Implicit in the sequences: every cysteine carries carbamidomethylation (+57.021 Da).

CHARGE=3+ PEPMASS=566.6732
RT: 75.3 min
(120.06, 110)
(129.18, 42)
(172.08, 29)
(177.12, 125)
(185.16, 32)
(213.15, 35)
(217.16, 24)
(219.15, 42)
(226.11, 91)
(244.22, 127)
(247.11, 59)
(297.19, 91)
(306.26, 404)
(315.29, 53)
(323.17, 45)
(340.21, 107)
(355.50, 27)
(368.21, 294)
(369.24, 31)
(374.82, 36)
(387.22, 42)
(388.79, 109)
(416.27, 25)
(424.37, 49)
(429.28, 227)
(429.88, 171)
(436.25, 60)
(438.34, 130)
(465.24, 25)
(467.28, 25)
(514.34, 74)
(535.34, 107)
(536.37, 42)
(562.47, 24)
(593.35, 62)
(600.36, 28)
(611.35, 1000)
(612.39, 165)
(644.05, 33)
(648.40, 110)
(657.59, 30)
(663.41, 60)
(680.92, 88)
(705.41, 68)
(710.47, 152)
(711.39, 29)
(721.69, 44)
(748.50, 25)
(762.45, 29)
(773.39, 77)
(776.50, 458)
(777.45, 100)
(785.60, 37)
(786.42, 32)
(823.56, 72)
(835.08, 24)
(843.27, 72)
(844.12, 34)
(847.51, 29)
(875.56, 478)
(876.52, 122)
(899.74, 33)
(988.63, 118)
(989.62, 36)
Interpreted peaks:
611.35: y7
875.56: b9
776.50: b8 or b17++
306.26: y7++
368.21: y4-H2O
429.28: b9-H2O++
612.39: y7 13C
710.47: y8
438.34: b9++
244.22: y2
876.52: b9 13C
988.63: b10
648.40: b6
388.79: b8++
535.34: b5
297.19: y3-H2O
226.11: y2-H2O
514.34: y6
823.56: y9
705.41: b7
436.25: b4
315.29: y3
323.17: b3
536.37: b5 13C
129.18: y1-H2O
989.62: b10 13C
711.39: y8 13C
Proposed peptide: NAHLVIGAVLVPGAAAPK (confident, 99%)
PTMs: none
Formula: C78H132N22O20
Calculated monoisotopic mass: 1696.9988 Da
Intensity explained: 72%
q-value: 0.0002
Stretches of unproven order: N1-H3, G13-A15, P17-K18

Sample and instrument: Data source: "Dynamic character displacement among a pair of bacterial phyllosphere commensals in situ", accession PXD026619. The study's record names Rhizobium sp. Leaf68 and Sphingomonas sp. Leaf257. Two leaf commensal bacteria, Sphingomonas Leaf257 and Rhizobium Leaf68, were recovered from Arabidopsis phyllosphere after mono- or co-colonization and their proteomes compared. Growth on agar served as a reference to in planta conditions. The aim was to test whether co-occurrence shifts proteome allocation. The digest was prepared with trypsin. Note that the data were acquired on Orbitrap Fusion with HCD fragmentation. MS2 resolution: low (0.5 m/z tolerance).